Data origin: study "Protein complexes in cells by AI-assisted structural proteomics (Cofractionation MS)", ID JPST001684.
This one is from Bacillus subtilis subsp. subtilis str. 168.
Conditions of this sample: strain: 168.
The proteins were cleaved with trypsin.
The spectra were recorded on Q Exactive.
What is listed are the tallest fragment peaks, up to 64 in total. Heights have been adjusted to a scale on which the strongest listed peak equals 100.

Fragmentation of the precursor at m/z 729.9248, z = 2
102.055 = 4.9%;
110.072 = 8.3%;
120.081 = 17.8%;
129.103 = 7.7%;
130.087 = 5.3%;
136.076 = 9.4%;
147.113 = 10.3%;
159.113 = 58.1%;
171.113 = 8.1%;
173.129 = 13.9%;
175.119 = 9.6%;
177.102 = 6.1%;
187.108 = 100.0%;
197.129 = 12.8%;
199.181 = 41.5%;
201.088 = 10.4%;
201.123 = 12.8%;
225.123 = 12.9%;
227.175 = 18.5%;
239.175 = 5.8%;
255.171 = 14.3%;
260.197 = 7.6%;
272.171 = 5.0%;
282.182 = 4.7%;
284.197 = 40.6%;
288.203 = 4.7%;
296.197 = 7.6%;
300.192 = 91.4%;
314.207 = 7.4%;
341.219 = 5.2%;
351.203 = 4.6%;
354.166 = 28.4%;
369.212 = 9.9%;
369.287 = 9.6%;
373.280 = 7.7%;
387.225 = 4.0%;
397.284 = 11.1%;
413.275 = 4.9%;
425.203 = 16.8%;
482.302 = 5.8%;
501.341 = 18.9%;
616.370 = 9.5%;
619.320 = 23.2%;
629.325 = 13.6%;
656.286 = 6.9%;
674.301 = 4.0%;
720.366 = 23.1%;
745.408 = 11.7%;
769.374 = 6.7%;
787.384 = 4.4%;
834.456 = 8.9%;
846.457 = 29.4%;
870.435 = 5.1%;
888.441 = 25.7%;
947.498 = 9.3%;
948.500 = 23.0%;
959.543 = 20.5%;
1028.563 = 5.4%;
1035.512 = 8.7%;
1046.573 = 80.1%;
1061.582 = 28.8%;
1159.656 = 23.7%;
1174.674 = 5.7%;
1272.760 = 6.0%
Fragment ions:
| m/z | ion |
|---|---|
| 147.113 | y1 |
| 260.197 | y2 |
| 373.280 | y3 |
| 501.341 | y5 |
| 616.370 | y6 |
| 745.408 | y7 |
| 846.457 | y8 |
| 959.543 | y9 |
| 1046.573 | y10 |
| 1159.656 | y11 |
| 187.108 | b2 |
| 300.192 | b3 |
| 413.275 | b4 |
| 129.103 | y1-H2O |
| 130.087 | y1-NH3 |
| 1028.563 | y10-H2O |
| 282.182 | b3-H2O |
| 482.302 | b5-H2O |
| 159.113 | a2 |
| 173.129 | internal IS-CO |
| 199.181 | internal LI-CO |
| 201.123 | internal IS |
| 227.175 | internal LI |
| 296.197 | internal LIS-H2O |
| 314.207 | internal LIS |
| 102.055 | immonium E |
Ranked matches:
- SVLISLTEDGALLK [high]
Formula: C65H115N15O22; Intensity explained: 57%; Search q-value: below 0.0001; Protein: Organic hydroperoxide resistance transcriptional regulator (ohrR, O34777); Protein positions: 95-108; Organism: Bacillus subtilis; Measured neutral mass: 1457.835 Da; Order not shown by the fragments: S1-V2, G10-A11